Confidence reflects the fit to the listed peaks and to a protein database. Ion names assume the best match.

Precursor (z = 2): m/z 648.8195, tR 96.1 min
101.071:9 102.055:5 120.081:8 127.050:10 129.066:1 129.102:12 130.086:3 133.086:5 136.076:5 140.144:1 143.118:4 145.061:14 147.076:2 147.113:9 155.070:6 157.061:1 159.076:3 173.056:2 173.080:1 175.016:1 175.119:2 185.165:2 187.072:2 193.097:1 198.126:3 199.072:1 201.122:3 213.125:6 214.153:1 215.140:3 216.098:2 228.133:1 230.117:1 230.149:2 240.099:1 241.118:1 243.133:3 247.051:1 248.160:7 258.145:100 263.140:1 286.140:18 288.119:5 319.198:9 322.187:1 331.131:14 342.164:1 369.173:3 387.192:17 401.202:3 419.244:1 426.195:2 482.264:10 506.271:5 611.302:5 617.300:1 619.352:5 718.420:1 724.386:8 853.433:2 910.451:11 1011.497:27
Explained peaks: 147.113 y1+ +K | 248.160 y2+ +T | 319.198 y3+ +A | 482.264 y4+ +Y | 611.302 y5+ +E | 724.386 y6+ +L | 853.433 y7+ +E | 910.451 y8+ +G | 1011.497 y9+ +T | 173.056 b1+ +(cam)-D | 286.140 b2+ +L | 129.102 y1-H2O+ | 130.086 y1-NH3+ | 230.149 y2-H2O+ | 369.173 b3-H2O+ | 426.195 b4-H2O+ | 145.061 a1+ | 258.145 a2+ | 159.076 TG internal | 187.072 GE internal | 215.140 LT internal | 243.133 EL internal | 288.119 TGE internal | 401.202 LTGE internal | 102.055 imm(E) | 136.076 imm(Y)
Putative peptide: (cam)-DLTGELEYATK
Reliability: 85%
Also possible: other [15%]
Modified residues: carbamidomethylation on the N-terminus
Mass error: -0.0 ppm
Explained intensity: 68%
Bond coverage: 10 of 10
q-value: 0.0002

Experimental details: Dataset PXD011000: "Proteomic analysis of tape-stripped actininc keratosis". The biological source of the sample is Homo sapiens. The study evaluates tape stripping of the stratum corneum as a non-invasive way to profile the skin proteome in actinic keratosis. Tape strips from lesional and normal skin of five patients were analysed by label-free LC-MS/MS, each in two technical replicate injections. Experimental condition: material: skin stratum corneum (tape strip); clinical group: actinic keratosis lesion. The peptides result from digestion with trypsin. How were the spectra acquired? On Q Exactive, using HCD.